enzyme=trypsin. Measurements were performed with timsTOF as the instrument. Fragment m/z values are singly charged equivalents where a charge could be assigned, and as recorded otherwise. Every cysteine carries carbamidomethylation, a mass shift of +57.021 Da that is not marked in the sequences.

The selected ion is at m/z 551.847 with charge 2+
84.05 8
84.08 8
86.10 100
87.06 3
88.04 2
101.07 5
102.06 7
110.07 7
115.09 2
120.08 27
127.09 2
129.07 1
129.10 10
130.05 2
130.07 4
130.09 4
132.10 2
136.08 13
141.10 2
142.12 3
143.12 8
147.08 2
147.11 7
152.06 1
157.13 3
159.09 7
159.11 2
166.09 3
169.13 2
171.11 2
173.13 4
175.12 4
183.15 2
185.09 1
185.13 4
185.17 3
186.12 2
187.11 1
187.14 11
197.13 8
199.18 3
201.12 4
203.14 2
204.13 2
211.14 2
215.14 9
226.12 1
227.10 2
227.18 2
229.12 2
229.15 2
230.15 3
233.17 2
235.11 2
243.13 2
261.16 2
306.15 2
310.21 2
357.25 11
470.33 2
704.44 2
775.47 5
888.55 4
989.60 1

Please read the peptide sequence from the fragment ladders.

The precursor at m/z 551.847 with charge 2+ has a neutral mass of 1101.679 Da.

Reading from the C-terminal end, the y series starts at water plus a proton (19.018):
y1 147.11: +128.09 = K
y3 357.25: +210.14 = possibly L/I + P (order not shown)
y4 470.33: +113.08 = L/I
y6 704.44: +234.11 = possibly A + Y, or F + S, or H + P (order not shown)
y7 775.47: +71.03 = A
y8 888.55: +113.08 = L/I
y9 989.60: +101.05 = T
From the final y ion to the whole peptide (MH+): 113.09 = L/I

So far the sequence reads LTLA[234.11 Da]L[210.14 Da]K, with masses in place of the unread parts. L stands for leucine or isoleucine, which have the same mass.

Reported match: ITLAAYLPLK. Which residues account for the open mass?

234.11 Da is AY, whose residues add up to 234.100.
210.14 Da is PL, whose residues add up to 210.137.
Calculated mass 1101.680 Da; observed 1101.679 Da.

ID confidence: confident
Assigned peaks: 84.08 [K-NH3 immonium], 86.10 [L/I immonium], 129.10 [y1-H2O], 130.09 [y1-NH3], 136.08 [Y immonium], 147.11 [y1], 157.13 [int(LA-CO)], 183.15 [int(LP-CO)], 185.13 [int(LA)], 187.14 [a2], 197.13 [b2-H2O], 211.14 [int(LP)], 215.14 [b2], 235.11 [int(AY)], 306.15 [int(AAY)], 310.21 [b3-H2O], 357.25 [y3], 470.33 [y4], 704.44 [y6], 775.47 [y7], 888.55 [y8], 989.60 [y9]